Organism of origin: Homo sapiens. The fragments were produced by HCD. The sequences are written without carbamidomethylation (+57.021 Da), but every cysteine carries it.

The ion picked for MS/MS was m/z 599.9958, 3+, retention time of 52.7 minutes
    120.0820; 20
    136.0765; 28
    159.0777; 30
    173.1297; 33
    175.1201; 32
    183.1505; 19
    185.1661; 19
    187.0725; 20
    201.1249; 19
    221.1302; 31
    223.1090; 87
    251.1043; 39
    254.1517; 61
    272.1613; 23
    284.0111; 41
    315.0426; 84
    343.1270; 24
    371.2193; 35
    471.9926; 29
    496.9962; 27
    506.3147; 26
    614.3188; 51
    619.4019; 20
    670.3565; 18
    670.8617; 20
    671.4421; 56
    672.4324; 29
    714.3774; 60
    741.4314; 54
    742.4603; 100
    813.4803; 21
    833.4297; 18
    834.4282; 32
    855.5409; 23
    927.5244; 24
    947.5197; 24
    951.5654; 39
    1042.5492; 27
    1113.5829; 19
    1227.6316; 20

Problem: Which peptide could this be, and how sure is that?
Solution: ASLVSINADNGHLFALR
Conf.: almost certain
Other candidates: -

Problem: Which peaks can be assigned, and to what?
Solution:
- Imm-F, 120.0820
- b2, 159.0777
- y1, 175.1201
- b3-H2O, 254.1517
- b3, 272.1613
- y4, 506.3147
- y11^2, 614.3188
- y5, 619.4019
- y12^2, 670.8617
- y13^2, 714.3774
- y7, 813.4803
- y8, 927.5244
- y9, 1042.5492
- y10, 1113.5829
- y11, 1227.6316